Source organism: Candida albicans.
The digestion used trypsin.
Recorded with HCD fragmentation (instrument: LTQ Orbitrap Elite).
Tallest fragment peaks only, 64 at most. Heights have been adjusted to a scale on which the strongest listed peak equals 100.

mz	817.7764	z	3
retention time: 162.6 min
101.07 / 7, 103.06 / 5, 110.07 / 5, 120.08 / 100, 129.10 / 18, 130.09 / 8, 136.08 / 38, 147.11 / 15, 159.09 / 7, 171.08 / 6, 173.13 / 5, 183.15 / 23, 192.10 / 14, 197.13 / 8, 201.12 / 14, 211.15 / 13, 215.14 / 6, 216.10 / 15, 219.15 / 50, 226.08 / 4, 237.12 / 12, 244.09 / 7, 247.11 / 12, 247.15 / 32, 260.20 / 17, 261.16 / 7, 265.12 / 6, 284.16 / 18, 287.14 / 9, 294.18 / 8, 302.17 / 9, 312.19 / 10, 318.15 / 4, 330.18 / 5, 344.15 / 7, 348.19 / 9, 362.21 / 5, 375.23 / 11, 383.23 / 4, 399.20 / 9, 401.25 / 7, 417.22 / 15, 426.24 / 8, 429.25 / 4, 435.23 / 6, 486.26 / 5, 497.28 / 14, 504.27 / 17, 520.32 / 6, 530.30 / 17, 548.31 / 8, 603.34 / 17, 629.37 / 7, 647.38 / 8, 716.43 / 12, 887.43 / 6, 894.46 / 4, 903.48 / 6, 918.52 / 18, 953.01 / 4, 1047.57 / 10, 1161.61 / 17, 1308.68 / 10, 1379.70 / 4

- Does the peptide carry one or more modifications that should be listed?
  No.

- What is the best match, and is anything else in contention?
  FVTSIVPITNAFNETTLVEDLK 0.99

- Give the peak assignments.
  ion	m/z
immonium F	120.08
y1-H2O	129.10
y1-NH3	130.09
y1	147.11
internal VT-CO	173.13
internal PI-CO	183.15
internal VP	197.13
internal VT	201.12
internal PI	211.15
internal IT	215.14
internal TN	216.10
a2	219.15
internal NE-H2O	226.08
internal NE	244.09
b2	247.15
y2	260.20
internal TNA	287.14
internal PIT-H2O	294.18
y5 2+	302.17
internal PIT	312.19
b3-H2O	330.18
internal VED	344.15
b3	348.19
y3	375.23
internal VTSI	401.25
b4-H2O	417.22
internal PITN	426.24
b4	435.23
y4-H2O	486.26
internal PITNA	497.28
y4	504.27
a5	520.32
b5-H2O	530.30
b5	548.31
y5	603.34
b6-H2O	629.37
b6	647.38
y6	716.43
y16-NH3 2+	894.46
y8	918.52
y9	1047.57
y10	1161.61
y11	1308.68
y12	1379.70

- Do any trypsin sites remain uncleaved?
  There are none.

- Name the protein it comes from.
  Ist2p (IST2, A0A1D8PE41), residues 123 to 144.

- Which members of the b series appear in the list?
  b2, b3, b4, b5 and b6.